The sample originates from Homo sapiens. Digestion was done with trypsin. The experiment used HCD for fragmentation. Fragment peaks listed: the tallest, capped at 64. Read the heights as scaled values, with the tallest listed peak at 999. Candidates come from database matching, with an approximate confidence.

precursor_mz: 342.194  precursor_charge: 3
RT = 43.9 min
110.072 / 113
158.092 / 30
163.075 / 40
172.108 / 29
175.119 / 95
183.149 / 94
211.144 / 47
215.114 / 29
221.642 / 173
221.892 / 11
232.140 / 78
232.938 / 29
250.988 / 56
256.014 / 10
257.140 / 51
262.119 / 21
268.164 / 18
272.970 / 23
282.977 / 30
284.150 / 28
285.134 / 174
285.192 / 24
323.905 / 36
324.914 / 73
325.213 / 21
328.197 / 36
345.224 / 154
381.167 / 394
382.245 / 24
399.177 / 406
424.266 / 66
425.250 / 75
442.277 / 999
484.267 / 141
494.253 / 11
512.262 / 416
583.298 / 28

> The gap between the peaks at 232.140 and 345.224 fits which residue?
The step is 113.084; leucine or isoleucine (L/I) has residue mass 113.084 and matches it.

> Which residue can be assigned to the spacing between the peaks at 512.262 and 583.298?
Here the gap is 71.036, a match for alanine (A) with its residue mass of 71.037.

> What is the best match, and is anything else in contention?
- HFNLAPLGR | 99%

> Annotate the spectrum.
110.072 immonium H
158.092 y_1-NH3
175.119 y_1
183.149 internal PL-CO
211.144 internal PL
215.114 y_2-NH3
221.642 y_4++
232.140 y_2
257.140 a_2
262.119 internal FN
268.164 internal PLG
285.134 b_2
328.197 y_3-NH3
345.224 y_3
381.167 b_3-H2O
399.177 b_3
424.266 y_4-H2O
425.250 y_4-NH3
442.277 y_4
484.267 a_4
494.253 b_4-H2O
512.262 b_4
583.298 b_5

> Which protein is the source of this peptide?
TERF1-interacting nuclear factor 2 (TINF2, Q9BSI4), residues 257 to 265.

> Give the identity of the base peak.
That's y_4 at m/z 442.277, in other words the last 4 residues (PLGR), charge 1+.

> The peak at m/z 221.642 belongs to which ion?
The peak at m/z 221.642 is assigned to y_4++, which represents the last 4 residues (PLGR), charge 2+.

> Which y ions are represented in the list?
y1, y2, y3 and y4.